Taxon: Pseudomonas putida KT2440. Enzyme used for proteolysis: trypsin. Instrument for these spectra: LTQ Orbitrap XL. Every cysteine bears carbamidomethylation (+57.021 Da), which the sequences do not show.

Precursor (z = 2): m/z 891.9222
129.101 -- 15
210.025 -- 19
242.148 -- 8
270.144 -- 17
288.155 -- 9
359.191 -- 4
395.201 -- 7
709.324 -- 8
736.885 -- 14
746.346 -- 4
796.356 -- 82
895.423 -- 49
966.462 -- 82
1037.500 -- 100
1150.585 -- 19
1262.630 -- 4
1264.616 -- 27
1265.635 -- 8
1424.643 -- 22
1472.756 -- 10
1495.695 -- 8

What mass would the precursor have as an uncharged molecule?
1781.830 Da. Working: subtract the proton mass 1.00728 from the m/z, then multiply by 2.

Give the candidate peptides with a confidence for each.
SSIACNLAAVSANEGYR 0.99

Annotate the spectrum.
242.15 internal AAV, 270.14 b3-H2O, 288.16 b3, 359.19 b4, 395.20 y3, 709.32 y6, 746.35 b7, 796.36 y7, 895.42 y8, 966.46 y9, 1037.50 y10, 1150.59 y11, 1264.62 y12, 1424.64 y13, 1495.70 y14

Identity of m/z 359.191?
The ion at m/z 359.191 is b4, corresponding to the first 4 residues (SSIA), charge 1+.

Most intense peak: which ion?
mz=1037.500; ion=y10; description=the last 10 residues (AAVSANEGYR), charge 1+

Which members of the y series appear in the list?
y3, y6, y7, y8, y9, y10, y11, y12, y13 and y14.

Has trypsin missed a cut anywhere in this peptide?
No site was missed.